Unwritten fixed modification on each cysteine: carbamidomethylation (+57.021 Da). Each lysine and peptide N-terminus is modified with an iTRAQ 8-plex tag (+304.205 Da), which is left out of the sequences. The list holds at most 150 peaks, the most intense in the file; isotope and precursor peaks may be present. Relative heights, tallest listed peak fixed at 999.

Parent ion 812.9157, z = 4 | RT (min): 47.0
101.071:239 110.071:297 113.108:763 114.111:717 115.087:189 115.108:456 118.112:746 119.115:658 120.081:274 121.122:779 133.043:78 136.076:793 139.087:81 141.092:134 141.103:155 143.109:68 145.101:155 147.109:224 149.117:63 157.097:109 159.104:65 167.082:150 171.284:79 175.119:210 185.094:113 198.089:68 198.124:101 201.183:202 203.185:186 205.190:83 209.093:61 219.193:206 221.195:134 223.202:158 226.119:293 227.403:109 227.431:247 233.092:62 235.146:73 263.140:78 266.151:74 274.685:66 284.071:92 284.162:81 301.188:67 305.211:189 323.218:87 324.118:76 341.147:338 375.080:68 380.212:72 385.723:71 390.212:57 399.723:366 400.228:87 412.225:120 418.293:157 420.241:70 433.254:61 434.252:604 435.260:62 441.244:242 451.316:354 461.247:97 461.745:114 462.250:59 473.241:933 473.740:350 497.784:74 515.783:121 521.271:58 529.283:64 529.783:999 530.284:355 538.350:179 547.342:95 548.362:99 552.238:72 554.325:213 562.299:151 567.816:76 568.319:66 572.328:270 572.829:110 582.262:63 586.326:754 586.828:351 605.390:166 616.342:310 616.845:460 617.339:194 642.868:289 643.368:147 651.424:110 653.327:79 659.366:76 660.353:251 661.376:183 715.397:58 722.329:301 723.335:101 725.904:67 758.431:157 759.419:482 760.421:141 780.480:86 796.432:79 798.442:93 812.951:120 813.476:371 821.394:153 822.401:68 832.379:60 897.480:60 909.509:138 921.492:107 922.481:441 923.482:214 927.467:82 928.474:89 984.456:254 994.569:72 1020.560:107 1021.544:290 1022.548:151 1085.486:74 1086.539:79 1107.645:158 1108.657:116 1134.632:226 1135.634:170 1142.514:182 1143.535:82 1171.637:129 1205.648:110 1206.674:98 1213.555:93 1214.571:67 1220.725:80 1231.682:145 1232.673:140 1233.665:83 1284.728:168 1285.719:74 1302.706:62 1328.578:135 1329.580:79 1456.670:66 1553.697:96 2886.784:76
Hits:
1. LENHM[+15.9949]LLLPSVQPQDAGTYVCTATNR (prob. 99%)
Modified residues: oxidation on M5
Molecular formula: C132[13C]7H226N39[15N]O45S2
Explained intensity: 52%
Backbone bonds with an ion: 21 of 25
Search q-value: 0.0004
Measured neutral mass: 3247.634 Da
Residues the ladder does not order: P9-Q12, T24-N25
Fragment assignments:
101.07 → imm Q
110.07 → imm H
113.11 → reporter
114.11 → reporter
115.11 → reporter
118.11 → reporter
119.12 → reporter
121.12 → reporter
133.04 → imm C(cam)
136.08 → imm Y
175.12 → y(1)+
266.15 → internal PSV-H2O
284.16 → internal PSV
305.21 → tag ion
341.15 → internal PQD
390.21 → y(3)+
399.72 → b(4)++
400.23 → b(4)++ isotope
418.29 → b(1)+
461.25 → y(4)+
462.25 → y(4)+ isotope
473.24 → b(5)++
473.74 → b(5)++ isotope
521.27 → b(6)-NH3++
529.78 → b(6)++
530.28 → b(6)++ isotope
547.34 → b(2)+
562.30 → y(5)+
586.33 → b(7)++
586.83 → b(7)++ isotope
642.87 → b(8)++
643.37 → b(8)++ isotope
661.38 → b(3)+
722.33 → y(6)+
723.34 → y(6)+ isotope
725.90 → b(10)-H2O++
798.44 → b(4)+
821.39 → y(7)+
822.40 → y(7)+ isotope
832.38 → y(15)-H2O++
927.47 → b(5)-H2O+
928.47 → b(5)-H2O+ isotope
984.46 → y(8)+
1085.49 → y(9)+
1107.65 → b(7)-CH4SO+
1108.66 → b(7)-CH4SO+ isotope
1142.51 → y(10)+
1171.64 → b(7)+
1213.56 → y(11)+
1220.73 → b(8)-CH4SO+
1284.73 → b(8)+
1328.58 → y(12)+
1329.58 → y(12)+ isotope
1456.67 → y(13)+
1553.70 → y(14)+

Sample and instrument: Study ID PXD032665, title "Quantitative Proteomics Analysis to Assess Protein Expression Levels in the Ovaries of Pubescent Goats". The material is from Capra hircus. Recorded for this sample: strain: Anhui white goat; material: ovary; itraq mix: prepubertal and pubertal ovaries. Digestion enzyme: trypsin. What were the spectra measured on? Q Exactive HF.